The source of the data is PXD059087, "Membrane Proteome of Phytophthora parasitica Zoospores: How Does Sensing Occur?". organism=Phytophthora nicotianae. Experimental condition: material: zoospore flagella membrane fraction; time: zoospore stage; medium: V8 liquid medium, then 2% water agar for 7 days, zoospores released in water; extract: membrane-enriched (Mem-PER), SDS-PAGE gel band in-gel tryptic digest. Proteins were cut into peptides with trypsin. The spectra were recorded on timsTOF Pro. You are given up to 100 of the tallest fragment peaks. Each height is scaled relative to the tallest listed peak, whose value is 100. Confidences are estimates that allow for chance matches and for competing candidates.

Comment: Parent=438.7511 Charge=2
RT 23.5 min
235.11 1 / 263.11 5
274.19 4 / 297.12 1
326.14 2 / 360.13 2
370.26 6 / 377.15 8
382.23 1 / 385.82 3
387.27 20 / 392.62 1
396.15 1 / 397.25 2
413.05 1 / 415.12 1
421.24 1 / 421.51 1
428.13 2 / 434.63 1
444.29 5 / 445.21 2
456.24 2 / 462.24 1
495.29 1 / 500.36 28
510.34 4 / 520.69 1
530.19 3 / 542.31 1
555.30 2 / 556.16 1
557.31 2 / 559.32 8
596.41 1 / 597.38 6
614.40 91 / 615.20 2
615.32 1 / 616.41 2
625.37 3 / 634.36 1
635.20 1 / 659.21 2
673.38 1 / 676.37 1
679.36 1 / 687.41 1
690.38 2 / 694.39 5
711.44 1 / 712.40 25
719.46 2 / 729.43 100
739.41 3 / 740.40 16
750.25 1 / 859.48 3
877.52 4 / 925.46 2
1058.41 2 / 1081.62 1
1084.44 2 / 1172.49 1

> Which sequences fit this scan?
FDNILVR - fairly high

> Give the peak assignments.
y6 at 729.43 | y5 at 614.40 | y4 at 500.36 | y6-NH3 at 712.40 | y3 at 387.27 | b3 at 377.15 | y5-NH3 at 597.38 | b2 at 263.11 | y2 at 274.19 | a2 at 235.11

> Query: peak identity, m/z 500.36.
At m/z 500.36 the ion is y4, which denotes the last 4 residues (ILVR), charge 1+.

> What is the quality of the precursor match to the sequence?
Error in ppm: +1.3 (calculated m/z 438.7505).

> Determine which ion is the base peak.
At m/z 729.43: y6, corresponding to the last 6 residues (DNILVR), charge 1+.

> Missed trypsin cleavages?
There are none.